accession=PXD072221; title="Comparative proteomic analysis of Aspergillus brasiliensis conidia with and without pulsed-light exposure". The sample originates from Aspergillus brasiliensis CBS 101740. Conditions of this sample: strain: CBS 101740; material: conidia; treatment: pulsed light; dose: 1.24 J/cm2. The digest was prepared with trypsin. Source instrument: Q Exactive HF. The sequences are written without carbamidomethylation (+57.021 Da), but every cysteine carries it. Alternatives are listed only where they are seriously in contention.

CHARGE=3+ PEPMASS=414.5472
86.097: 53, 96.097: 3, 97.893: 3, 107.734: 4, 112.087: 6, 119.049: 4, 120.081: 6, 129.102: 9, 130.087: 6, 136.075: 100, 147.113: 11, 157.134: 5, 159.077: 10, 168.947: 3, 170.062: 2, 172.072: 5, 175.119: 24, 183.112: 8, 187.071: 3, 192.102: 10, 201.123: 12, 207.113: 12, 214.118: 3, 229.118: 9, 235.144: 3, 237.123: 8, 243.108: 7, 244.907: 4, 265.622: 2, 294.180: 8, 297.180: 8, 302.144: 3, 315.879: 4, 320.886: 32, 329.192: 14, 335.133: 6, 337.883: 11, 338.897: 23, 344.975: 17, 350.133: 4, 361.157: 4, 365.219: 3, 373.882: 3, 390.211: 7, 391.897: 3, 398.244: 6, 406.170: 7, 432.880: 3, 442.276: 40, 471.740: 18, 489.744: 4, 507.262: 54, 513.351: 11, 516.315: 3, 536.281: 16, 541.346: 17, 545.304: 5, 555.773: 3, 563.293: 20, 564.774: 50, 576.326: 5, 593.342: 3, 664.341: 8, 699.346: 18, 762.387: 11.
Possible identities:
1) LDAYGEVYRR, 0.99
Mass error: -0.2 ppm; Bonds covered: 6 of 9; Protein match: 40S ribosomal protein S7 (ASPBRDRAFT_38579, A0A1L9UWV4); Position in protein: 174-183; Species: Aspergillus brasiliensis; Stretches of unproven order: G5-E6, V7-R9
Peaks accounted for:
86.097: Imm-L/I
112.087: Imm-R-NH3
136.075: Imm-Y
159.077: internal DA-CO
175.119: y1
187.071: internal DA
201.123: a2
229.118: b2
297.180: y4++
350.133: internal DAY
390.211: y6++
471.740: y7++
507.262: y8++
555.773: y9-H2O++
564.774: y9++
576.326: y4-NH3
762.387: y6-NH3